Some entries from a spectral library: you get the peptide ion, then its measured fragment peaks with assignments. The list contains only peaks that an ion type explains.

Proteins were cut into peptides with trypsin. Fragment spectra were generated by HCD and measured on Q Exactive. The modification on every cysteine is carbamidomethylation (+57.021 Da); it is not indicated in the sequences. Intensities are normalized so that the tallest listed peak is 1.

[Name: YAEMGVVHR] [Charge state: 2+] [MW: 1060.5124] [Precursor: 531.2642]
898.462 [0.125] <y8>
827.415 [0.169] <y7>
809.408 [0.061] <y7-H2O>
698.378 [0.305] <y6>
567.340 [0.363] <y5>
510.316 [0.073] <y4>
411.246 [0.168] <y3>
405.207 [0.094] <y7-H2O 2+>
364.153 [0.102] <b3>
312.178 [0.063] <y2>
295.152 [0.047] <y2-NH3>
284.169 [0.038] <y5 2+>
235.108 [0.233] <b2>
207.113 [0.564] <a2>
201.088 [0.067] <internal AE>
183.076 [0.039] <internal AE-H2O>
175.119 [0.357] <y1>
173.093 [0.083] <internal AE-CO>
158.093 [0.082] <y1-NH3>
136.076 [1.000] <Imm-Y>
//
Estimated confidence: 99%

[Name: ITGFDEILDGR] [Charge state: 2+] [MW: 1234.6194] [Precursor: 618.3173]
1122.541 [0.354] <y10>
1021.495 [0.911] <y9>
1003.487 [0.038] <y9-H2O>
964.473 [0.132] <y8>
817.404 [0.395] <y7>
702.378 [0.362] <y6>
684.366 [0.066] <y6-H2O>
573.337 [0.304] <y5>
460.252 [0.284] <y4>
449.165 [0.047] <internal GFDE>
421.170 [0.042] <internal TGFD>
358.163 [0.040] <internal DEI>
347.168 [0.155] <y3>
330.141 [0.040] <y3-NH3>
320.125 [0.047] <internal GFD>
306.146 [0.041] <internal TGF>
263.103 [0.070] <internal FD>
254.150 [0.211] <b3-H2O>
245.077 [0.057] <internal DE>
235.107 [0.040] <internal FD-CO>
232.140 [1.000] <y2>
215.139 [0.267] <b2>
205.099 [0.069] <internal GF>
197.129 [0.124] <b2-H2O>
187.144 [0.527] <a2>
177.103 [0.140] <internal GF-CO>
175.119 [0.161] <y1>
159.077 [0.059] <internal TG>
158.092 [0.087] <y1-NH3>
120.081 [0.682] <Imm-F>
//
Estimated confidence: 99%

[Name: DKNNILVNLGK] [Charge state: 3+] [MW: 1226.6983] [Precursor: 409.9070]
643.417 [0.103] <y6>
530.330 [0.187] <y5>
472.216 [0.160] <b4>
455.190 [0.118] <b4-NH3>
431.261 [0.144] <y4>
327.204 [0.113] <internal LVN>
322.212 [0.071] <y6 2+>
317.219 [0.166] <y3>
244.129 [0.100] <b2>
226.120 [0.077] <b2-H2O>
204.134 [0.292] <y2>
186.124 [1.000] <y2-H2O>
147.113 [0.617] <y1>
130.087 [0.389] <y1-NH3>
129.103 [0.621] <y1-H2O>
//
Estimated confidence: 99%

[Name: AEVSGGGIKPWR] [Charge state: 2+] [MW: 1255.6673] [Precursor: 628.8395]
1056.603 [0.319] <y10>
957.527 [0.684] <y9>
870.500 [0.360] <y8>
813.475 [0.210] <y7>
586.351 [0.252] <y4>
528.804 [0.184] <y10 2+>
479.265 [0.403] <y9 2+>
458.251 [0.613] <y3>
285.158 [0.251] <internal GGGI>
228.134 [0.167] <internal GGI>
201.087 [1.000] <b2>
175.119 [0.618] <y1>
173.092 [0.626] <a2>
//
Estimated confidence: 99%

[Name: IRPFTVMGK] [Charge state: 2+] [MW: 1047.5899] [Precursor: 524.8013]
902.492 [0.129] <b8>
874.494 [0.094] <a8>
845.463 [0.191] <b7>
817.474 [0.246] <a7>
779.408 [0.125] <y7>
714.429 [0.536] <b6>
686.433 [0.431] <a6>
615.362 [0.321] <b5>
597.351 [0.149] <b5-H2O>
587.368 [0.059] <a5>
445.243 [0.061] <internal PFTV>
346.176 [0.095] <internal PFT>
335.174 [0.330] <y3>
328.166 [0.080] <internal PFT-H2O>
270.192 [0.199] <b2>
253.166 [0.598] <b2-NH3>
245.128 [0.056] <internal PF>
204.134 [0.677] <y2>
201.123 [0.233] <internal TV>
187.108 [0.134] <y2-NH3>
186.123 [0.235] <y2-H2O>
173.128 [0.077] <internal TV-CO>
147.113 [0.472] <y1>
130.086 [0.500] <y1-NH3>
129.102 [1.000] <y1-H2O>
120.081 [0.358] <Imm-F>
//
Estimated confidence: 99%